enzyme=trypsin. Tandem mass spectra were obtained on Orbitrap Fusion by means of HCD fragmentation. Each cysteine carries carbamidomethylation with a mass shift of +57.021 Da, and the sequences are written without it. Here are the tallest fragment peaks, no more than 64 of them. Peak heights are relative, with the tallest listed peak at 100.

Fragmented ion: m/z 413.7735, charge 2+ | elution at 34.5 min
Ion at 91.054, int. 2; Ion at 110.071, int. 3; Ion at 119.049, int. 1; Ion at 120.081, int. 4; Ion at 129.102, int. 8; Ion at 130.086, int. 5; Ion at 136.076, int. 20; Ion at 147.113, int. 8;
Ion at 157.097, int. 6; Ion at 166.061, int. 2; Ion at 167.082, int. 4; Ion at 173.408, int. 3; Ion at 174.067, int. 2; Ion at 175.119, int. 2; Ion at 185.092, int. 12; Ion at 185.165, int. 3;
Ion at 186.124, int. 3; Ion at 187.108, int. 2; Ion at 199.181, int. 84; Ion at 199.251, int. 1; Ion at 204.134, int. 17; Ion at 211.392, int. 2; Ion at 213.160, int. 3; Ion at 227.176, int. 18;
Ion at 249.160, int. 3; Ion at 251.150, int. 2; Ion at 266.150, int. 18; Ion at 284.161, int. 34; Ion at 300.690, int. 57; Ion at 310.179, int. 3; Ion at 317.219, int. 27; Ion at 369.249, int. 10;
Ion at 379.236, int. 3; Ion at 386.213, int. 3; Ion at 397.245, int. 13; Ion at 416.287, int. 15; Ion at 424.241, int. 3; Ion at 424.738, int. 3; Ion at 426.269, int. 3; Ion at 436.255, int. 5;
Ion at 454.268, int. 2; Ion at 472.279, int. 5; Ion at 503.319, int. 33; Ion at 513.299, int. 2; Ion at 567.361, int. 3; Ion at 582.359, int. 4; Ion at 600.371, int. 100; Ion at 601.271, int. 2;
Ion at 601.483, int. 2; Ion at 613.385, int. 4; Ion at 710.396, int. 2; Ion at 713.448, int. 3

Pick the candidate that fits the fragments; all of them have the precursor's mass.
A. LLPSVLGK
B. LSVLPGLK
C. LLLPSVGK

A - LLPSVLGK. Matching the b and y ions to the spectrum gives 8 for A, 4 for B and 6 for C.

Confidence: confident, 99%
Annotated peaks:
129.102: y1-H2O
130.086: y1-NH3
147.113: y1
157.097: internal PS-CO
167.082: internal PS-H2O
185.092: internal PS
185.165: internal VL-CO
186.124: y2-H2O
187.108: y2-NH3
199.181: a2
204.134: y2
213.160: internal VL
227.176: b2
266.150: internal PSV-H2O
284.161: internal PSV
300.690: y6++
317.219: y3
397.245: internal LPSV
416.287: y4
454.268: internal PSVLG
503.319: y5
582.359: y6-H2O
600.371: y6